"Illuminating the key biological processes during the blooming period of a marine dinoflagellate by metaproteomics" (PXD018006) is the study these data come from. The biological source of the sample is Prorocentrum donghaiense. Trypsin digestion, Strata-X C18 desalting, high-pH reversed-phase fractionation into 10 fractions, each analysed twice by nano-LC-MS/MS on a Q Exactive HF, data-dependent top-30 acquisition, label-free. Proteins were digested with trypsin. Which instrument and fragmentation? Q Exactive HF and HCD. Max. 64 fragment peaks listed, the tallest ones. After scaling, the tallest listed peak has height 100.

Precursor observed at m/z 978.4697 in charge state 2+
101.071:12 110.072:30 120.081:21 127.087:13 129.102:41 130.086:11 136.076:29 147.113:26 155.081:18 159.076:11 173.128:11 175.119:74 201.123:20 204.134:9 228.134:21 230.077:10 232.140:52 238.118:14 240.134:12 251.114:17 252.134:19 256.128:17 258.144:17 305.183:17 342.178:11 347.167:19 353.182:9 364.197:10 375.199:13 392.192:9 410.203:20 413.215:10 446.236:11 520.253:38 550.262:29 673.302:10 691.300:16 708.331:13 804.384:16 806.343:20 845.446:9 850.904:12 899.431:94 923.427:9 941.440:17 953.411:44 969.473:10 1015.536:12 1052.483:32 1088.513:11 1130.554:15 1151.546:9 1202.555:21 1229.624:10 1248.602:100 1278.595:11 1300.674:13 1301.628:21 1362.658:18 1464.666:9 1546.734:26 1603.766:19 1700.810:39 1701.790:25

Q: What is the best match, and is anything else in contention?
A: SLGYAYVNFHSVQDAER
Estimated probability: 0.99
Close rivals: -

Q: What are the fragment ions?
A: 175.119 y1 | 375.199 y3 | 804.384 y7 | 941.440 y8 | 1088.513 y9 | 1202.555 y10 | 1301.628 y11 | 201.123 b2 | 258.144 b3 | 923.427 y8-H2O | 240.134 b3-H2O | 173.128 a2 | 101.071 imm Q | 110.072 imm H | 120.081 imm F | 136.076 imm Y

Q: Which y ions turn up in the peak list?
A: y1, y3, y7, y8, y9, y10 and y11.